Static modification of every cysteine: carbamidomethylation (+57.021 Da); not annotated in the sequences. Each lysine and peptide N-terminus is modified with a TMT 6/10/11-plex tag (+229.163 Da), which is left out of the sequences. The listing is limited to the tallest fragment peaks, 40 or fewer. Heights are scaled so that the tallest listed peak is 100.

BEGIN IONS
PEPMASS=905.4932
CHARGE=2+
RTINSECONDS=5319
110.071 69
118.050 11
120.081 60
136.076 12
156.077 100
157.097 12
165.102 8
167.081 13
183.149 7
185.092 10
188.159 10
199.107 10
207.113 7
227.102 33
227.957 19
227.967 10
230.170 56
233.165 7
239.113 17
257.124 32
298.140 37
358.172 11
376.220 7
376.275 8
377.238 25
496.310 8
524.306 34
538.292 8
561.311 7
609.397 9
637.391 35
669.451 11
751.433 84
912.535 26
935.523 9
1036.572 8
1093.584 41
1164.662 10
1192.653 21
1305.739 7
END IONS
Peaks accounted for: 156.077 y1+ +H, 257.124 y2+ +T, 358.172 y3+ +T, 377.238 b1+ +F, 524.306 b2+ +F, 637.391 b3+ +I, 751.433 b4+ +N, 935.523 b6+ +PS, 1036.572 b7+ +T, 1093.584 b8+ +G, 1192.653 b9+ +V, 1305.739 b10+ +I, 239.113 y2-H2O+, 496.310 a2+, 609.397 a3+, 1164.662 a9+, 157.097 GV internal, 167.081 PS-H2O internal, 185.092 PS internal, 110.071 Imm-H, 120.081 Imm-F, 230.170 cleaved tag
Leading candidate: FFINPSTGVIFTTH
Assignment confidence: 0.99
Modified residues: only the fixed ones
Molecular formula: C84[13C]4H129N18[15N]O22
Share of listed intensity explained: 74%
Cleavages seen: 12 of 13
Protein match: DE-cadherin (shg, Q24298)
Position in protein: 135-148
Observed mass: 1808.972 Da
Peptide ends: one end was not made by the enzyme

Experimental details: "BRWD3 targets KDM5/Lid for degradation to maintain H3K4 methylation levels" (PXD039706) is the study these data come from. Organism of origin: Drosophila melanogaster. Sample conditions: material: embryos; time: 18-24 h after egg laying; extract: anti-HA immunoprecipitation; mixed conditions: BRWD3-HA IP and Oregon-R control IP, 3 replicates each. Protease: trypsin. Instrument: Orbitrap Fusion (fragmentation by HCD).